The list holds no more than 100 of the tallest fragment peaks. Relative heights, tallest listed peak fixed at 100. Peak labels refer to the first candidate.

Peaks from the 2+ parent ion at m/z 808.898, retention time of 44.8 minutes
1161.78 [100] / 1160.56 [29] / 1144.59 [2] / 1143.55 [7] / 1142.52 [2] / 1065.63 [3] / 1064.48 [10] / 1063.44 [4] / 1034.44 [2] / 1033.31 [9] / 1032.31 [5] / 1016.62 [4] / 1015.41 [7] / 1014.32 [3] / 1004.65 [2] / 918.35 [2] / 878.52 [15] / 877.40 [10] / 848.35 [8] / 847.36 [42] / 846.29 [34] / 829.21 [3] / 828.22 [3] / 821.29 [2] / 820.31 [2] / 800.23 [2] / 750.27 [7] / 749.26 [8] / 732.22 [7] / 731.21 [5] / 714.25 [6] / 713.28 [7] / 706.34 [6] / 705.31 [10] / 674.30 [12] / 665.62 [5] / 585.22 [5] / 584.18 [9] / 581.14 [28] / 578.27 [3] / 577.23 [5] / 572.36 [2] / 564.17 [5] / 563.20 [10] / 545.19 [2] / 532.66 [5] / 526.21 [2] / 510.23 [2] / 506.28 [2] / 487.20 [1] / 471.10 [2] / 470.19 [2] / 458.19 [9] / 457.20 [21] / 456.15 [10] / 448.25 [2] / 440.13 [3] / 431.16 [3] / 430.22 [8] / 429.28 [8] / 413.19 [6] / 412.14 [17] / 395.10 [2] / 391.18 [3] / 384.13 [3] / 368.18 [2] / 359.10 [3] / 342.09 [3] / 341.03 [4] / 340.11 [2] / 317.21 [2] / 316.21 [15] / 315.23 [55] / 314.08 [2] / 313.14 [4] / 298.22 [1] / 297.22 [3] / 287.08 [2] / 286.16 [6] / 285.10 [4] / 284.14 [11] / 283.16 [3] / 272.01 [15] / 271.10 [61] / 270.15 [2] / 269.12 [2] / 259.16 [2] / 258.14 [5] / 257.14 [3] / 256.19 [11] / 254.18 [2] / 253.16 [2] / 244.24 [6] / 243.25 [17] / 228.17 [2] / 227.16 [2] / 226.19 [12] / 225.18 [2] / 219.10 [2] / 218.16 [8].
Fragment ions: b3 (271.10), y3 (315.23), y10 (1160.56), b4 (457.20), a3 (243.25), y4-H2O (412.14), y11²⁺ (674.30), y8 (877.40), y6 (705.31), y4 (430.22), a4 (429.28), y2 (218.16), y10-NH3 (1143.55), y5 (577.23), y9 (1063.44), b4-NH3 (440.13), y3-H2O (297.22), y4 iso1 (431.16), y10-NH3 iso1 (1144.59)
Leading candidate: GNVWPWGDKFDPAK - 99%
PTMs: none
Elemental formula: C77H105N19O20
Share of listed intensity explained: 34%
Bonds covered: 9 of 13
Protein: Uncharacterized protein YfmG (yfmG, O34722)
Measured neutral mass: 1615.781 Da

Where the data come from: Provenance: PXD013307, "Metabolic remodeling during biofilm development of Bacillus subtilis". This sample is of Bacillus subtilis subsp. subtilis NCIB 3610 = ATCC 6051 = DSM 10 origin. Cleaved with trypsin. Ions fragmented via HCD. MS2 resolution: low (0.5 m/z tolerance).